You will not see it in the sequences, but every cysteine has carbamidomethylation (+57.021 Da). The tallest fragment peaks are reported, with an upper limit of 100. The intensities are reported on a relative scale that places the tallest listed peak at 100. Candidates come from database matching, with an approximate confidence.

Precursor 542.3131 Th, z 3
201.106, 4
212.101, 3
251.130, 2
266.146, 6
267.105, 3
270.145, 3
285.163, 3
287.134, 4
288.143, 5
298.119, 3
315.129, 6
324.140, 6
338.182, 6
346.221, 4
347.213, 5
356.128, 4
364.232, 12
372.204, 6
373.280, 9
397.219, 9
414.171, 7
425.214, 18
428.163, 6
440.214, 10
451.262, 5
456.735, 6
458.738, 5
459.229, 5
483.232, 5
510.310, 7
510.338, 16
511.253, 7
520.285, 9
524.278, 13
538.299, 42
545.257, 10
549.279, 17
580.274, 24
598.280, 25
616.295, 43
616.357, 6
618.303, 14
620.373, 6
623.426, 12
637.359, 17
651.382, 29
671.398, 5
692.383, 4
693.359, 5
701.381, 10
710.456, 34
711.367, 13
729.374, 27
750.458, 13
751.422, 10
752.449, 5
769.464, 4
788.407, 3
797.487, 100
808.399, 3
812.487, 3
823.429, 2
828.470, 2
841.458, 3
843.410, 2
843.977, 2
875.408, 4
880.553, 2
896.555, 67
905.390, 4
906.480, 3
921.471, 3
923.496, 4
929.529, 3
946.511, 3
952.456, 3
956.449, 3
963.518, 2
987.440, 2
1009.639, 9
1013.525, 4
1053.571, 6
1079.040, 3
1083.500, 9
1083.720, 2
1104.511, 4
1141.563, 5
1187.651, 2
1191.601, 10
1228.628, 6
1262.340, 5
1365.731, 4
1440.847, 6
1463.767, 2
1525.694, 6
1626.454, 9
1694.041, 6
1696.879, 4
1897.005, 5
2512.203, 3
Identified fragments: y3 +LLK = 373.28, y4 +H = 510.34, y5 +L = 623.43, y6 +S = 710.46, y7 +S = 797.49, y8 +V = 896.56, y9 +L = 1009.64, y13++ = 671.40, y14 +V = 1440.85, b6 = 545.26, b7 +A = 616.30, b8 +L = 729.37, b14 = 1365.73, y6-NH3++ = 347.21, b3-H2O = 266.15, b5-H2O = 440.21, b7-H2O = 598.28, b8-H2O = 711.37, a8 = 701.38, int(SLH) = 338.18, int(LHL) = 364.23, int(SSLH) = 425.21
Candidate: PSVSSSALVSSLHLLK
Chance of being right: 99%
Modified residues: none | Elemental formula: C72H125N19O23 | Calculated mass: 1623.9196 Da | Mass error: -1.3 ppm | Explained intensity: 48% | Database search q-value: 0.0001 | From protein: Coatomer subunit gamma-1 (Copg1, Q9QZE5) | Location: 153-168 | Measured neutral mass: 1623.917 Da | Peptide ends: one end was not made by the enzyme | Stretches of unproven order: P1-S2, L15-K16

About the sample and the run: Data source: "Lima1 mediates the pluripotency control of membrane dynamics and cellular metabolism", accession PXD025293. Species of origin: Mus musculus. Conditions of this sample: treatment: proximity-dependent biotinylation of Lima1 interactors; extract: anti-biotin antibody enrichment of biotinylated peptides. Digested with trypsin. What were the spectra measured on? timsTOF Pro. Fragments with a clear isotope pattern were recalculated as singly charged ions.